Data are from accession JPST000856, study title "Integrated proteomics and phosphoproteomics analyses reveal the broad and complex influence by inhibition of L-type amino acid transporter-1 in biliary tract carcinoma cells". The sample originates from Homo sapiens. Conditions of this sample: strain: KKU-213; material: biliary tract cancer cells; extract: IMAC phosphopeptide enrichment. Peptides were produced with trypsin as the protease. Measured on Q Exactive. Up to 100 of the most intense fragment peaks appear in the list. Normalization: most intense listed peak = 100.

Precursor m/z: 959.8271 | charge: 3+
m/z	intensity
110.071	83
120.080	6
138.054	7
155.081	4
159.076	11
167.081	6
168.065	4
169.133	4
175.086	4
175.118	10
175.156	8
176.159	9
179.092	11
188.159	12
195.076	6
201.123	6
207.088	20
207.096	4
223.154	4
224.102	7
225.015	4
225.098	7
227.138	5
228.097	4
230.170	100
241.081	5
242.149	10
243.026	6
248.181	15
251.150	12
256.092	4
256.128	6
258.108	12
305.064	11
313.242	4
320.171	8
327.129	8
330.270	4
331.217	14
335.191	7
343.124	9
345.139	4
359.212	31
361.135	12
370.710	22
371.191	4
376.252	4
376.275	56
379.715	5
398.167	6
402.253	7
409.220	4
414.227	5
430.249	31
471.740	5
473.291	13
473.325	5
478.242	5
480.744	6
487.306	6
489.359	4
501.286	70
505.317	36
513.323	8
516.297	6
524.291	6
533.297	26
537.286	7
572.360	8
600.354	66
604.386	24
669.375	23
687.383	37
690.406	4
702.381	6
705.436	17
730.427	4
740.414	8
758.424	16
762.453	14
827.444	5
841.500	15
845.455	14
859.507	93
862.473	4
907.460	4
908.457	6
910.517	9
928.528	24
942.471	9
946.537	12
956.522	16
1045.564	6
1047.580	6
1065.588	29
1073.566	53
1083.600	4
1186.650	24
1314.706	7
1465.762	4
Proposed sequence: [TMT6plex]-EAAVSASDILQESAIHS[Phospho]PGTVEK[TMT6plex]
Assignment confidence: 0.95
Elemental formula: C115[13C]8H204N29[15N]2O45P; Monoisotopic mass: 2876.4574 Da; Share of listed intensity explained: 75%; Source protein: Protein CUSTOS (CUSTOS, Q96C57); Precursor neutral mass: 2876.459 Da; Residues the ladder does not order: D8-I9, E12-S17
Annotated peaks: 376.28 is y1+, 505.32 is y2+, 604.39 is y3+, 705.44 is y4+, 762.45 is y5+, 859.51 is y6+, 359.21 is b1+, 430.25 is b2+, 501.29 is b3+, 600.35 is b4+, 687.38 is b5+, 758.42 is b6+, 845.46 is b7+, 1073.57 is b9+, 1186.65 is b10+, 1314.71 is b11+, 487.31 is y2-H2O+, 841.50 is y6-H2O+, 928.53 is y7-H3PO4+, 1065.59 is y8-H3PO4+, 533.30 is y8-H3PO4++, 910.52 is y15-H3PO4++, 669.38 is b5-H2O+, 740.41 is b6-H2O+, 827.44 is b7-H2O+, 942.47 is b8-H2O+, 331.22 is a1+, 402.25 is a2+, 473.29 is a3+, 572.36 is a4+, 730.43 is a6+, 1045.56 is a9+, 155.08 is int(PG), 159.08 is int(SA), 201.12 is int(TV), 223.15 is int(IH-CO), 242.15 is int(LQ), 251.15 is int(IH), 256.13 is int(PGT), 258.11 is int(QE), 305.06 is int(HS[Phospho]), 327.13 is int(QES-H2O), 345.14 is int(QES), 361.14 is int(SASD), 371.19 is int(LQE), 409.22 is int(SAIH), 110.07 is imm(H), 230.17 is cleaved tag